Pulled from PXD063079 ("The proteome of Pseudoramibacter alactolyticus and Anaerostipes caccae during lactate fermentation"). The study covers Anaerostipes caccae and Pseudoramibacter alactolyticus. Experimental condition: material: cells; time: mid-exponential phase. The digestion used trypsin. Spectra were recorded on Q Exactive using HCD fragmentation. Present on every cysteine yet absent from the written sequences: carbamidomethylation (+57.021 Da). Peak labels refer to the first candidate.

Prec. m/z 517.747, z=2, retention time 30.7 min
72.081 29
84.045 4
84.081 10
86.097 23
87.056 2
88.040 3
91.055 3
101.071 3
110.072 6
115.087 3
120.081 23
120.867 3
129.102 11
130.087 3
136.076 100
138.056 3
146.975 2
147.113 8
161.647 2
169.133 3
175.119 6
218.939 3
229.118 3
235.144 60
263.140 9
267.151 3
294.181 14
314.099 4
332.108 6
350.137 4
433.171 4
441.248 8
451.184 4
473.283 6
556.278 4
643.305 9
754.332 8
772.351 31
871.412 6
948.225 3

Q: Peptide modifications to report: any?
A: No, none to report.

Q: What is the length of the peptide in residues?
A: Length: 8 residues.

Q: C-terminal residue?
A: K, lysine.

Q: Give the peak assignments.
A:
y1 147.113
y2 294.181
y3 441.248
y4 556.278
y5 643.305
y6 772.351
y7 871.412
b2 263.140
y1-H2O 129.102
y1-NH3 130.087
y6-H2O 754.332
a2 235.144
internal-VE 229.118
internal-ESD-H2O 314.099
internal-ESD 332.108
internal-SDF 350.137
imm. V 72.081
imm. E-H2O 84.045
imm. K-NH3 84.081
imm. D 88.040
imm. F 120.081
imm. Y 136.076

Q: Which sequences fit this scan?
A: YVESDFFK
How sure: near certain